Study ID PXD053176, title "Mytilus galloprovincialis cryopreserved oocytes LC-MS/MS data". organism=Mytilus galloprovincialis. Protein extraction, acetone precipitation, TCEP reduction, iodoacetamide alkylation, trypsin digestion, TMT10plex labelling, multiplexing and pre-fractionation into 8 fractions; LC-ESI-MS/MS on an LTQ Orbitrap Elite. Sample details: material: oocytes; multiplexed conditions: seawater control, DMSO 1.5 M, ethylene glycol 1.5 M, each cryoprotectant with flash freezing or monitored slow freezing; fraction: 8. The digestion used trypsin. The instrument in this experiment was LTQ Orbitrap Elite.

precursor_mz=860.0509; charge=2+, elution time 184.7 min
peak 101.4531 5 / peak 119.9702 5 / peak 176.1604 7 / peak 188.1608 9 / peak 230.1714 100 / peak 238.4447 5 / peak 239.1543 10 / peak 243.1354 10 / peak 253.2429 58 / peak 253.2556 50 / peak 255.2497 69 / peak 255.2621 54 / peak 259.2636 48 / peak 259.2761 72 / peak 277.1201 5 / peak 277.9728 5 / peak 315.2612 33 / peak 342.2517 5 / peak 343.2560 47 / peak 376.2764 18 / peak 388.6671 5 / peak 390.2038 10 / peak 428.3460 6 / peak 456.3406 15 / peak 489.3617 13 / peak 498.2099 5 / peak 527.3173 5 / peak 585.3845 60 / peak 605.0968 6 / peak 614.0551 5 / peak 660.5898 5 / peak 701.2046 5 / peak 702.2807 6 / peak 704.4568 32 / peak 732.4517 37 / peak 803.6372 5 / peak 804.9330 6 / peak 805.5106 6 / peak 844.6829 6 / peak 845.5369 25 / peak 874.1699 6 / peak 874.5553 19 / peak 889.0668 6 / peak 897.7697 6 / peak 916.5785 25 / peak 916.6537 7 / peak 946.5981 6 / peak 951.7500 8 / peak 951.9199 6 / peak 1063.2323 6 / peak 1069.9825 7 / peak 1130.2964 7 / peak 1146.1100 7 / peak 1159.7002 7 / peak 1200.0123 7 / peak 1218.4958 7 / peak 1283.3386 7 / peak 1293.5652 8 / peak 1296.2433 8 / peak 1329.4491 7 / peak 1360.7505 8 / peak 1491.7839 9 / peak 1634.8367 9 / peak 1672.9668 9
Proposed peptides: {"[+229.1629]-ILEFIAVSQLK[+229.1629]": "99%"}
PTMs: a TMT 6/10/11-plex tag on the N-terminus and a TMT 6/10/11-plex tag on K11 | Formula: C76[13C]8H141N15[15N]2O20 | Mass error: +7.2 ppm | Explained intensity: 41% | Protein match: endopeptidase La (MGAL_10B003575, A0A8B6GU80) | Protein positions: 52-62 | Taxon: Mytilus galloprovincialis | Residues the ladder does not order: S8-Q9
Annotated peaks:
230.1714 → intact tag
315.2612 → a1
343.2560 → b1
376.2764 → y1
390.2038 → internal LEF
428.3460 → a2
456.3406 → b2
489.3617 → y2
585.3845 → b3
704.4568 → y4
732.4517 → b4
845.5369 → b5
874.5553 → y6
916.5785 → b6